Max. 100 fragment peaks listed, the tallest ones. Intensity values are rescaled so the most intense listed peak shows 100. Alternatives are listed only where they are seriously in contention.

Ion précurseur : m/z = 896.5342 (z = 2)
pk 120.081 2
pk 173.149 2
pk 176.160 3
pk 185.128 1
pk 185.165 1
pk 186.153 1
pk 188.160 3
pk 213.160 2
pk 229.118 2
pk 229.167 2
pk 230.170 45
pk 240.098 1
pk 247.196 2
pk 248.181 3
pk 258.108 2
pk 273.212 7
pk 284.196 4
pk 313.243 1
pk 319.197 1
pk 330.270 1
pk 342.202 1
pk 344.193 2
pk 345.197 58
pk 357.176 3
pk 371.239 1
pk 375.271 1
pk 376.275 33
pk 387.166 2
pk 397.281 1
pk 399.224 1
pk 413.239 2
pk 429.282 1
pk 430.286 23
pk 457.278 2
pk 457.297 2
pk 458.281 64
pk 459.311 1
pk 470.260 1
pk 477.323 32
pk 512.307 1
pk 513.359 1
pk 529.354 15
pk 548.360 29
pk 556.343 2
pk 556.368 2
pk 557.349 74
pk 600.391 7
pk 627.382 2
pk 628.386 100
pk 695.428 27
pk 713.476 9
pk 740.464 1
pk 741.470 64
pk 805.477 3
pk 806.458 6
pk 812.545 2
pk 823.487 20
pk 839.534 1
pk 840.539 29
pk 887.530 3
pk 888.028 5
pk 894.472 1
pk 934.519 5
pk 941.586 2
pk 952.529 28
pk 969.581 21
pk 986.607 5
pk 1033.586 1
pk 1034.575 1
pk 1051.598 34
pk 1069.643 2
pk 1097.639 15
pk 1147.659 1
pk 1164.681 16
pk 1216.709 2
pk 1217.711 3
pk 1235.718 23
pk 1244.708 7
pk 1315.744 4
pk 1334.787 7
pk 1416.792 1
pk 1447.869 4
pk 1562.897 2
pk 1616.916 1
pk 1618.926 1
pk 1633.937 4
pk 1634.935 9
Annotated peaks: 120.081 Imm-F, 185.128 int AI, 185.165 int LV-28, 213.160 int LV, 229.118 int VE, 230.170 cleaved tag, 240.098 int EQ-18, 258.108 int EQ, 284.196 int LVA, 342.202 int IVE, 345.197 b1, 357.176 int VEQ, 376.275 y1, 397.281 int LVAI, 413.239 int AIVE, 430.286 a2, 458.281 b2, 459.311 y2-18, 470.260 int IVEQ, 477.323 y2, 529.354 a3, 548.360 y3, 557.349 b3, 600.391 a4, 628.386 b4, 695.428 y4, 713.476 a5, 741.470 b5, 805.477 y5-18, 806.458 y5-17, 812.545 a6, 823.487 y5, 840.539 b6, 887.530 parent-18^2, 888.028 parent-17^2, 934.519 y6-18, 941.586 a7, 952.529 y6, 969.581 b7, 1033.586 y7-18, 1034.575 y7-17, 1051.598 y7, 1069.643 a8, 1097.639 b8, 1147.659 y8-17, 1164.681 y8, 1216.709 a9, 1217.711 y9-18, 1235.718 y9, 1244.708 b9, 1315.744 b10, 1334.787 y10, 1416.792 b11, 1447.869 y11
Best candidate: (+229.16)-DLVAIVEQFATK(+229.16), 99%
PTMs: a TMT 6/10/11-plex tag on the N-terminus and a TMT 6/10/11-plex tag on K12
Elemental formula: C77[13C]8H140N16[15N]2O23
Cleavages seen: 11 of 11
Species: Drosophila melanogaster
Stretches of unproven order: none

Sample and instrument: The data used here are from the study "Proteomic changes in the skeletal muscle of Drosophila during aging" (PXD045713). This one is from Drosophila melanogaster. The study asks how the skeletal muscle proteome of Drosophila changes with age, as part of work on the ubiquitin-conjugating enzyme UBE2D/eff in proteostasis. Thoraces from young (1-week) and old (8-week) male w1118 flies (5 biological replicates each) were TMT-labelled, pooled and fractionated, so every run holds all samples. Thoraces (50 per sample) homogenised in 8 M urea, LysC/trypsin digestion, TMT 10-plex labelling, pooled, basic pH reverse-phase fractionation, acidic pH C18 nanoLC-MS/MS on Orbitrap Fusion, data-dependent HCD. Sample conditions: run type: fraction series; strain: w1118; material: thorax (skeletal muscle), male; mixed conditions: age 1 week and 8 weeks; fraction: 12. The proteins underwent trypsin digestion. Precursors were fragmented using HCD; instrument: Orbitrap Fusion.